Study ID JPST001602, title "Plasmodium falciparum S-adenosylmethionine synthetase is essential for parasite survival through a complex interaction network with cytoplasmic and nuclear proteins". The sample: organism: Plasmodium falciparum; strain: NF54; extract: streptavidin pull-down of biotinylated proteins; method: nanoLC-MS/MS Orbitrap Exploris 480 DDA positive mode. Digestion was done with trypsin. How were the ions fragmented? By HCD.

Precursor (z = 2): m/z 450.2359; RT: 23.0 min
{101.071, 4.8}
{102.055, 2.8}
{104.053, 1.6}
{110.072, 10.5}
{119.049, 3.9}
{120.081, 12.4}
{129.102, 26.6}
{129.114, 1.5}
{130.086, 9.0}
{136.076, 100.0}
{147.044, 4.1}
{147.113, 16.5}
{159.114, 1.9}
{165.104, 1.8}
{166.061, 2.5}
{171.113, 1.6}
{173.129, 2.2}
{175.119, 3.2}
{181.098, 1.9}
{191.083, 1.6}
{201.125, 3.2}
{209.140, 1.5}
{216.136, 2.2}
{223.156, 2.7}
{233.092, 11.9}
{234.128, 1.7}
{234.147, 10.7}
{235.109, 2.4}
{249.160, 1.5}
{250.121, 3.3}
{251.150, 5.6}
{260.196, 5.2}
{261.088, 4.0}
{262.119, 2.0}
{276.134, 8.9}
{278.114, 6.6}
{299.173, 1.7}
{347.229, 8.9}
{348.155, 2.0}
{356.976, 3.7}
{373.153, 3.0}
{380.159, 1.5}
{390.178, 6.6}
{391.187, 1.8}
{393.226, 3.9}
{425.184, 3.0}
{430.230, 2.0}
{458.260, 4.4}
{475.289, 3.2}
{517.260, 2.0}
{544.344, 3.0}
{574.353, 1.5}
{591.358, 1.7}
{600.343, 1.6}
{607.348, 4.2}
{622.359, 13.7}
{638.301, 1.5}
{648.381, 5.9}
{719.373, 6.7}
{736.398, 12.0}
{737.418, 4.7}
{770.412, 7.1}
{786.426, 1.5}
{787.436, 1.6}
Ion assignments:
m/z 147.113: y_1
m/z 234.147: y_2
m/z 347.229: y_3
m/z 475.289: y_4
m/z 622.359: y_5
m/z 736.398: y_6
m/z 278.114: b_2
m/z 425.184: b_3
m/z 129.102: y_1-H2O
m/z 130.086: y_1-NH3
m/z 216.136: y_2-H2O
m/z 458.260: y_4-NH3
m/z 719.373: y_6-NH3
m/z 261.088: b_2-NH3
m/z 250.121: a_2
m/z 173.129: internal-IS-CO
m/z 201.125: internal-IS
m/z 262.119: internal-NF
m/z 276.134: internal-FQ
m/z 390.178: internal-NFQ
m/z 101.071: Imm-Q
m/z 120.081: Imm-F
m/z 136.076: Imm-Y
Proposed sequence: YNFQISK, secure, 99%
Modified residues: none | Molecular formula: C42H62N10O12 | Theoretical neutral mass: 898.4549 Da | Precursor mass error: +2.6 ppm | Intensity explained: 68% | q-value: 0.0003 | Order taken from the database: none